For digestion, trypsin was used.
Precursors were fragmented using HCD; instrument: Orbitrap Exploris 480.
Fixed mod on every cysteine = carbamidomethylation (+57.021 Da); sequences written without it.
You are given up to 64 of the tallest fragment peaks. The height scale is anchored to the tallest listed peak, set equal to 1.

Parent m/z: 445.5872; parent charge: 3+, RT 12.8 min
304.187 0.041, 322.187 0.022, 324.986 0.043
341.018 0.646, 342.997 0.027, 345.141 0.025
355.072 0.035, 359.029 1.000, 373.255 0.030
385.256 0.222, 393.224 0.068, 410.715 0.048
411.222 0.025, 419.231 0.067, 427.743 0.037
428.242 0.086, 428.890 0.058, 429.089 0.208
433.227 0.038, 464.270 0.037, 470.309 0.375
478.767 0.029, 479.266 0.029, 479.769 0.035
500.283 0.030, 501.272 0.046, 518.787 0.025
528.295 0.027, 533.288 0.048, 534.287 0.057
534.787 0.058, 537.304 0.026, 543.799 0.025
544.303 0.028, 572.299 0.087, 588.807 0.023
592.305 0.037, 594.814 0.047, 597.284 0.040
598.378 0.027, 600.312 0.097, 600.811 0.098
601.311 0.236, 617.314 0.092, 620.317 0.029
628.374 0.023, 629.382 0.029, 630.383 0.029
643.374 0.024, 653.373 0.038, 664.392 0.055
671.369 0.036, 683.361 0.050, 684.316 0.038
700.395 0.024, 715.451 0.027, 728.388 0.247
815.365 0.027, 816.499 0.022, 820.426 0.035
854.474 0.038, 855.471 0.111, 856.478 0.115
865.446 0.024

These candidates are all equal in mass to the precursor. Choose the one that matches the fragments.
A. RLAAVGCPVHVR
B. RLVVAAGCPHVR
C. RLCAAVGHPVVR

Answer: C

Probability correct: 99%
Peak assignments: 304.187 y(5) 2+, 373.255 y(3), 433.227 b(8) 2+, 470.309 y(4), 533.288 y(10) 2+, 544.303 a(5), 572.299 b(5), 643.374 a(6), 664.392 y(6), 671.369 b(6), 700.395 a(7), 728.388 b(7), 865.446 b(8)